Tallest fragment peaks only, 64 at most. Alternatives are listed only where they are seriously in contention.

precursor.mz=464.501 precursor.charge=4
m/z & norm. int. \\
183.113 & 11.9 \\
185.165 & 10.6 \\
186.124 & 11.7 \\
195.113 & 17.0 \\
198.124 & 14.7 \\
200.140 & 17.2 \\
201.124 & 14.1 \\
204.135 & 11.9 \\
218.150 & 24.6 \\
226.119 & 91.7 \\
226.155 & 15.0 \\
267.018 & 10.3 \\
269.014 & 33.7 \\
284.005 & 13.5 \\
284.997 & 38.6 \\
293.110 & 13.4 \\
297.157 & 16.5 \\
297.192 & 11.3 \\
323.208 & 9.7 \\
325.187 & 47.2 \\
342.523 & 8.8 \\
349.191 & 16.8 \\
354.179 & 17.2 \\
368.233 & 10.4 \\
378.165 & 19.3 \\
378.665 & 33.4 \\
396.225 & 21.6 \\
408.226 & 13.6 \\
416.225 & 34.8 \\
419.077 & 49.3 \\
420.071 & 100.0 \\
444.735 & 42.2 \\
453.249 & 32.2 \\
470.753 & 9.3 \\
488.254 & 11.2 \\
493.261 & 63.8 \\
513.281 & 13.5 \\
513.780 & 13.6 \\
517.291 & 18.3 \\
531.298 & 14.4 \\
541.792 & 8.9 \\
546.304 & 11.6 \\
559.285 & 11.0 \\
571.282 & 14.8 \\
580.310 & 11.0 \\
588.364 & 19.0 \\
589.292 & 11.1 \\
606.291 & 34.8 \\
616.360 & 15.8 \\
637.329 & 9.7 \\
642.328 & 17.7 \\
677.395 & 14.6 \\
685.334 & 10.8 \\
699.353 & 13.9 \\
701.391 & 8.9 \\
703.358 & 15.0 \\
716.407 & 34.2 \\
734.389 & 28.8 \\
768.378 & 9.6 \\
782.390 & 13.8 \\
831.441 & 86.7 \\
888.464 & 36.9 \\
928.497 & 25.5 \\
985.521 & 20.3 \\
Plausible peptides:
* APQVYTIPPPK[+57.0215]EQMAK (40%)
* [+57.0215]-APQVYTIPPPKEQMAK (20%)
The doubt is over which residue is modified.
Labelled peaks (best match):
y8(2+) 493.261
int(PQV) 325.187
y7(2+) 444.735
y7 888.464
y5 606.291
int(PPPK[+57.0215]EQ) 734.389
y2 218.150
b4 396.225
y8 985.521
b6-18 642.328
y2-18 200.140
y3 349.191
b3 297.157
y2-17 201.124
int(PQVY) 488.254
b5 559.285
a4 368.233
int(PPK[+57.0215]EQ) 637.329
int(PPK[+57.0215]EQM) 768.378
y9(2+) 541.792

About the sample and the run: The enzyme used for digestion was trypsin. For these measurements the instrument was Q Exactive and fragmentation was done by HCD.